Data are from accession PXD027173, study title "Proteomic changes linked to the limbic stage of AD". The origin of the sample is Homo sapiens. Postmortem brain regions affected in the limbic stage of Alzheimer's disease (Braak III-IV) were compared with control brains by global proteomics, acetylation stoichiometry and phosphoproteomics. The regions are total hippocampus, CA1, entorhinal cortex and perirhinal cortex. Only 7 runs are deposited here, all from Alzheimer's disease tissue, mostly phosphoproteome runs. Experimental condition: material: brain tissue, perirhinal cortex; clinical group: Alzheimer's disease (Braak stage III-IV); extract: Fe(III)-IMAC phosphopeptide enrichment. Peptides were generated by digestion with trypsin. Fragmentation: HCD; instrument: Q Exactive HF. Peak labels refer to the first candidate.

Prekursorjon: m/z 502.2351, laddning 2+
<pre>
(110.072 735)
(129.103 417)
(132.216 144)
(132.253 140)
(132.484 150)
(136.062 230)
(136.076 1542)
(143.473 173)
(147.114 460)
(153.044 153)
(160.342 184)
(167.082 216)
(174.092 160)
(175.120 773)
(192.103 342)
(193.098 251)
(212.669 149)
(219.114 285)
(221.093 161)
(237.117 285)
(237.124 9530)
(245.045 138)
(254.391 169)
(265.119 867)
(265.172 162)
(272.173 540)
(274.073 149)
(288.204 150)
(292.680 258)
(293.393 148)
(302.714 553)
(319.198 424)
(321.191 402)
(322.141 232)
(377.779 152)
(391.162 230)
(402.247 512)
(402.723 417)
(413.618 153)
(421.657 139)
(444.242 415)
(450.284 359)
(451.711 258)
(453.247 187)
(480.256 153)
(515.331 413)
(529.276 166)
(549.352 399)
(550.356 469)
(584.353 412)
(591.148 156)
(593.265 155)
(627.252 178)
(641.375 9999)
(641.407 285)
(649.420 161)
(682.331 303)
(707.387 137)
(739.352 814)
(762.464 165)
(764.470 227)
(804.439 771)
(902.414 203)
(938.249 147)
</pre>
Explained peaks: 175.12 [y1 +R] | 288.20 [y2 +L] | 402.25 [y3 +N] | 515.33 [y4 +I] | 682.33 [y5 +S[Phospho]] | 739.35 [y6 +G] | 902.41 [y7 +Y] | 451.71 [y7++] | 265.12 [b2 +TY] | 322.14 [b3 +G] | 584.35 [y5-H3PO4] | 292.68 [y5-H3PO4++] | 641.38 [y6-H3PO4] | 321.19 [y6-H3PO4++] | 804.44 [y7-H3PO4] | 402.72 [y7-H3PO4++] | 391.16 [b4-H3PO4] | 237.12 [a2] | 453.25 [precursor-H3PO4++] | 193.10 [internal YG-CO] | 221.09 [internal YG] | 136.08 [imm Y]
Proposed peptide: TYGS[Phospho]INLR
Certainty: confident, 99%
Alternative assignments: n/a
Chemical formula: C40H67N12O16P; Calculated monoisotopic mass: 1002.4536 Da; Mass error: +2.1 ppm; Explained intensity: 73%; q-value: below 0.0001; Protein match: Transmembrane protein 74B (TMEM74B, Q9NUR3); Organism: Homo sapiens